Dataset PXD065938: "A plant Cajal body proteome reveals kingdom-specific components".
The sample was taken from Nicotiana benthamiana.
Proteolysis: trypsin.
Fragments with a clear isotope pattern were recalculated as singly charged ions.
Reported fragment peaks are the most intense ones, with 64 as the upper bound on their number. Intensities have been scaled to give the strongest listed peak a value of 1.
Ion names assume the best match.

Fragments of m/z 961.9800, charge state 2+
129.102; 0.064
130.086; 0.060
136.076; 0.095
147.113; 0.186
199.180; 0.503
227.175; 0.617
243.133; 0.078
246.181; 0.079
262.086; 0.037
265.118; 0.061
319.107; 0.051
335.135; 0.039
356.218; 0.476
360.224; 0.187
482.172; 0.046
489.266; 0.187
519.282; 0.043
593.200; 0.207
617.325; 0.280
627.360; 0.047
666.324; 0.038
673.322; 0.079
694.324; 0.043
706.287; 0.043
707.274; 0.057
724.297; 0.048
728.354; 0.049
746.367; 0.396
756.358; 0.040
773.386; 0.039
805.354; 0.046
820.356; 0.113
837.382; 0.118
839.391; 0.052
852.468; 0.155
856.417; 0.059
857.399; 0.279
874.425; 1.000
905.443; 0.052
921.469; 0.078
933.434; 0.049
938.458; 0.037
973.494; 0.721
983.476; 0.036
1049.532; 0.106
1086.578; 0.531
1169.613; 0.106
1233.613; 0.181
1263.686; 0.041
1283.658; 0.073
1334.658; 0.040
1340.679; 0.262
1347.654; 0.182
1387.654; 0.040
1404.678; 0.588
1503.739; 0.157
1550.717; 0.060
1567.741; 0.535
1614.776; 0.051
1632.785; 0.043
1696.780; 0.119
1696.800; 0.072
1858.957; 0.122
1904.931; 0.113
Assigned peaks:
| m/z | ion |
|---|---|
| 147.113 | y1 |
| 246.181 | y2 |
| 360.224 | y3 |
| 489.266 | y4 |
| 617.325 | y5 |
| 746.367 | y6 |
| 874.425 | y7 |
| 973.494 | y8 |
| 1086.578 | y9 |
| 1233.613 | y10 |
| 1347.654 | y11 |
| 1404.678 | y12 |
| 1567.741 | y13 |
| 1696.780 | y14 |
| 905.443 | y15++ |
| 227.175 | b2 |
| 356.218 | b3 |
| 519.282 | b4 |
| 837.382 | b7 |
| 1049.532 | b9 |
| 129.102 | y1-H2O |
| 130.086 | y1-NH3 |
| 728.354 | y6-H2O |
| 856.417 | y7-H2O |
| 857.399 | y7-NH3 |
| 1169.613 | y10-CH4SO |
| 1283.658 | y11-CH4SO |
| 1340.679 | y12-CH4SO |
| 1387.654 | y12-NH3 |
| 694.324 | y12-NH3++ |
| 1503.739 | y13-CH4SO |
| 1550.717 | y13-NH3 |
| 1632.785 | y14-CH4SO |
| 673.322 | b6-NH3 |
| 773.386 | b7-CH4SO |
| 820.356 | b7-NH3 |
| 933.434 | b8-NH3 |
| 199.180 | a2 |
| 243.133 | internal LE |
| 262.086 | internal NM(ox) |
| 319.107 | internal GNM(ox) |
| 335.135 | internal YGN |
| 482.172 | internal YGNM(ox) |
| 136.076 | immonium Y |
Candidate: LLEYGNM(ox)LVQEQENVK
Probability correct: 99%
Other contenders: n/a
Calculated monoisotopic mass: 1921.9455 Da | Mass error: -0.0 ppm | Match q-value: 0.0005 | Precursor neutral mass: 1921.945 Da